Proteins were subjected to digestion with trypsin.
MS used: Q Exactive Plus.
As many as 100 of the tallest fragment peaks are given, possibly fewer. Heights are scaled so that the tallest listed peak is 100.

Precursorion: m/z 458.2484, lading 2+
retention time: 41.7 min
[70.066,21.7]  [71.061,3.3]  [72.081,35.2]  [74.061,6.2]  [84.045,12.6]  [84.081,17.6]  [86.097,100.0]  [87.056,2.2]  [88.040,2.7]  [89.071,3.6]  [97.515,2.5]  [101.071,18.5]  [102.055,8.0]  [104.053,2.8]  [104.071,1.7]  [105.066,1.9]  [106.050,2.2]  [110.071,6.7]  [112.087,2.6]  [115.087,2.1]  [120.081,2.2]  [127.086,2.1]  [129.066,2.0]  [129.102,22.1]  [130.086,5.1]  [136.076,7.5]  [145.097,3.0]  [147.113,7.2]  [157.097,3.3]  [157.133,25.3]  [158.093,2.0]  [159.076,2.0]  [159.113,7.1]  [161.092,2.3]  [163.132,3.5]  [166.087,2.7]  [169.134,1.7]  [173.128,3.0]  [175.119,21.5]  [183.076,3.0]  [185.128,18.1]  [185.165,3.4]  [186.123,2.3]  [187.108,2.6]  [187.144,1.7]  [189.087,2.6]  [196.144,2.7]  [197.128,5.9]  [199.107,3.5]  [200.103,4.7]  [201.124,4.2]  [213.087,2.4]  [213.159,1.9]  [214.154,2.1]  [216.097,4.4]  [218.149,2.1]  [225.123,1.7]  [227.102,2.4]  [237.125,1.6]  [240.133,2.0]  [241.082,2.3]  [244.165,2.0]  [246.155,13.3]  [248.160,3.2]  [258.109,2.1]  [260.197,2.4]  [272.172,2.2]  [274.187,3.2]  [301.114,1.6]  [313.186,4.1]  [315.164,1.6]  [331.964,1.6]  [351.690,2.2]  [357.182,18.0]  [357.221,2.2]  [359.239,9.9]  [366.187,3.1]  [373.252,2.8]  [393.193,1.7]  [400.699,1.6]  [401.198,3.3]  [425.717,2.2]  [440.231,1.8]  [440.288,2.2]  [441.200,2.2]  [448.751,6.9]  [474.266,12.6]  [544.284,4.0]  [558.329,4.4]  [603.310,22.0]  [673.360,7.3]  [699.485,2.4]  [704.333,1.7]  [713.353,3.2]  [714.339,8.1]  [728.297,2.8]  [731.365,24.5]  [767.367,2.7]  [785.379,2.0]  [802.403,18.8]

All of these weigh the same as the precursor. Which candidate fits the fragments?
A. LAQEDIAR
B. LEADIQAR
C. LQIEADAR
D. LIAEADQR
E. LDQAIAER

LAQEDIAR, option A. Count the b and y ions that match: 10 for A, 4 for B, 3 for C, 2 for D and 3 for E.

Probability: 0.99
What each peak is: 84.045: imm E-H2O; 86.097: imm L/I; 88.040: imm D; 101.071: imm Q; 102.055: imm E; 112.087: imm R-NH3; 157.133: a2; 158.093: y1-NH3; 175.119: y1; 185.128: b2; 200.103: internal-AQ; 246.155: y2; 258.109: internal-QE; 313.186: b3; 357.182: y6-H2O 2+; 359.239: y3; 366.187: y6 2+; 393.193: y7-NH3 2+; 474.266: y4; 603.310: y5; 713.353: y6-H2O; 714.339: y6-NH3; 731.365: y6; 785.379: y7-NH3; 802.403: y7